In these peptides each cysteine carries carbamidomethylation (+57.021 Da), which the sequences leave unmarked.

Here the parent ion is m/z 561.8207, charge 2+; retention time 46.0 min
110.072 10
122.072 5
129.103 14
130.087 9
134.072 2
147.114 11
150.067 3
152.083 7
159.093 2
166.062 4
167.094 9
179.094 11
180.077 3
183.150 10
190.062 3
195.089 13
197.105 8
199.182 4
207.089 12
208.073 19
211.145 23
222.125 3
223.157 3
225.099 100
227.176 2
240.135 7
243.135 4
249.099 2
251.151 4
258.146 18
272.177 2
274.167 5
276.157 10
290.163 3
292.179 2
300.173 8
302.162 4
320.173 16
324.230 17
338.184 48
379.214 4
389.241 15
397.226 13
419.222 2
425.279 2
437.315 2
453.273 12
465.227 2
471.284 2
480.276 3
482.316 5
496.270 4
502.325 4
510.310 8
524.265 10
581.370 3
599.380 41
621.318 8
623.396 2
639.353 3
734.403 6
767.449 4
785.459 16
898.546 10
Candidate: SHLWPLIEK, probability 99%
Calculated mass: 1121.6233 Da; Precursor mass error: +3.1 ppm; Backbone bonds with an ion: 7 of 8; Organism: Homo sapiens; Measured neutral mass: 1121.627 Da; Residues whose order the peaks leave open: S1-H2
Matched peaks: 225.099 = b2, 338.184 = b3, 599.380 = y5, 211.145 = internal PL, 258.146 = y2-H2O, 324.230 = internal PLI, 320.173 = b3-H2O, 785.459 = y6, 389.241 = y3, 129.103 = y1-H2O, 397.226 = internal LWP, 453.273 = internal PLIE, 207.089 = b2-H2O, 147.114 = y1, 183.150 = internal PL-CO, 898.546 = y7, 276.157 = y2, 110.072 = Imm-H, 524.265 = b4, 130.087 = y1-NH3, 197.105 = a2, 621.318 = b5, 300.173 = internal LW, 510.310 = internal LWPL, 734.403 = b6, 767.449 = y6-H2O, 251.151 = internal HL, 502.325 = y4, 199.182 = internal LI-CO, 243.135 = internal IE, 496.270 = a4, 581.370 = y5-H2O, 223.157 = internal HL-CO, 272.177 = internal LW-CO, 159.093 = Imm-W, 227.176 = internal LI

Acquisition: This one is from Homo sapiens. For these spectra the fragmentation method was HCD.